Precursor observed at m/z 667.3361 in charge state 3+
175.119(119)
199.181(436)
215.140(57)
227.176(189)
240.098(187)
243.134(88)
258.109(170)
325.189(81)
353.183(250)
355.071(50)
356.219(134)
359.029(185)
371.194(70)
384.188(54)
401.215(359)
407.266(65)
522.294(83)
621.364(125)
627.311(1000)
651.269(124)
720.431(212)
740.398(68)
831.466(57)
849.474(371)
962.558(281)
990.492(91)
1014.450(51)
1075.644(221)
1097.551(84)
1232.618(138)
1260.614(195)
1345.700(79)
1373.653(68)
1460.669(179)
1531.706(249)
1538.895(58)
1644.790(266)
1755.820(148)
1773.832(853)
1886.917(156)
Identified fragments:
y5 627.311
y15 1773.832
a2 199.181
y3 401.215
y14 1644.790
y13 1531.706
b11 1260.614
b2 227.176
y12 1460.669
y16 1886.917
y15-H2O 1755.820
a11 1232.618
b3 356.219
y1 175.119
y8 990.492
int. IE 243.134
b10 1097.551
int. ELAG 371.194
y6 740.398
int. IE-CO 215.140
y3-NH3 384.188
Potential peptides:
#1 IIELAGYLDSYIPEPER with a sodium ion in place of a proton (+21.982 Da); the site is not settled, 0.90
Neutral mass: 1998.986 Da

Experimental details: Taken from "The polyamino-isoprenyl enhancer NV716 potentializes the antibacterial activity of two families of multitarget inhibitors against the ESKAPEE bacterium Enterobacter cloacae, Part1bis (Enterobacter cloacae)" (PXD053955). Source organism: Enterobacter cloacae. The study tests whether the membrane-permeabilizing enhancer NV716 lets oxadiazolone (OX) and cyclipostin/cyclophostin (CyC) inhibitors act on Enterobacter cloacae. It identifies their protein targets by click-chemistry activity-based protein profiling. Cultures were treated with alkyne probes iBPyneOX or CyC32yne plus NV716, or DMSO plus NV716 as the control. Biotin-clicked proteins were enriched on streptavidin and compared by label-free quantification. The sample: strain: ATCC 23355; material: cell lysate; extract: streptavidin enrichment of click-labelled proteins. The enzyme used for digestion was trypsin. The instrument used was Q Exactive Plus. Where isotope peaks gave a fragment's charge, it was converted to its singly charged m/z.